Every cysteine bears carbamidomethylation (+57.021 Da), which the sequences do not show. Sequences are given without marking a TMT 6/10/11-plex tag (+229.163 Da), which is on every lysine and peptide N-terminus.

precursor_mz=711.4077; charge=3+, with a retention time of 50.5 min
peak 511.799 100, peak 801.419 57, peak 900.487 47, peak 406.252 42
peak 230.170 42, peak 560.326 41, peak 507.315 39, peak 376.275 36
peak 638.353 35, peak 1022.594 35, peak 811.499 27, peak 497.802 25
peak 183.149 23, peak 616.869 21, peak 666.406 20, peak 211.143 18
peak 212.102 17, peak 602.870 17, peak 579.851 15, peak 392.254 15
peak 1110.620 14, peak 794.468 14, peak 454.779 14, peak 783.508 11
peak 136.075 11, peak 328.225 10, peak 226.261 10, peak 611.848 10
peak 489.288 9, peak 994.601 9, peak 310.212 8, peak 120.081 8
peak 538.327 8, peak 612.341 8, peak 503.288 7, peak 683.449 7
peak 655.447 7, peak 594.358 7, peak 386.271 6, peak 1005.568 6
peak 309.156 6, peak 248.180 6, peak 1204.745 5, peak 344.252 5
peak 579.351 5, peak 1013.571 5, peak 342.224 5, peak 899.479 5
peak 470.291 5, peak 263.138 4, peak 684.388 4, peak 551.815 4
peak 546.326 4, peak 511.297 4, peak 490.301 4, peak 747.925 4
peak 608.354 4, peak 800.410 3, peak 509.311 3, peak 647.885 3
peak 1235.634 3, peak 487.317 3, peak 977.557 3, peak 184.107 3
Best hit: RTPVQPNPIVYMMK (99%)
Modified residues: only the fixed ones; Elemental formula: C91[13C]8H164N22[15N]2O23S2; Calculated mass: 2131.2052 Da; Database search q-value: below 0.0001; Protein's organism: Homo sapiens; Precursor neutral mass: 2131.201 Da; Order taken from the database: P3-V4
Assignments: {"376.275": "y1", "507.315": "y2", "638.353": "y3", "801.419": "y4", "900.487": "y5", "1013.571": "y6", "1110.620": "y7", "386.271": "b1", "487.317": "b2", "342.224": "b4++", "811.499": "b5", "406.252": "b5++", "454.779": "b6++", "1022.594": "b7", "511.799": "b7++", "560.326": "b8++", "616.869": "b9++", "666.406": "b10++", "470.291": "b2-NH3", "794.468": "b5-NH3", "1005.568": "b7-NH3", "503.288": "b7-NH3++", "551.815": "b8-NH3++", "608.354": "b9-NH3++", "994.601": "a7", "183.149": "int(PI-CO)", "184.107": "int(PN-CO)", "211.143": "int(PI)", "212.102": "int(PN)", "263.138": "int(VY)", "309.156": "int(PNP)", "310.212": "int(PIV)", "136.075": "immonium Y", "230.170": "tag ion"}

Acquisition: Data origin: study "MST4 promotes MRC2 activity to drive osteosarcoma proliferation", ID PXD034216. Sample source (organism): Homo sapiens. The study examines how the kinase MST4 drives osteosarcoma cell proliferation. SaOS-2 osteosarcoma cells overexpressing MST4 were compared with empty-vector control cells (three dish replicates each) by TMT-labelled quantitative proteomics, with follow-up PRM validation and siRNA knockdown of candidate proteins. The peptides come from proteins digested with trypsin. Which instrument and fragmentation? Orbitrap Fusion and HCD.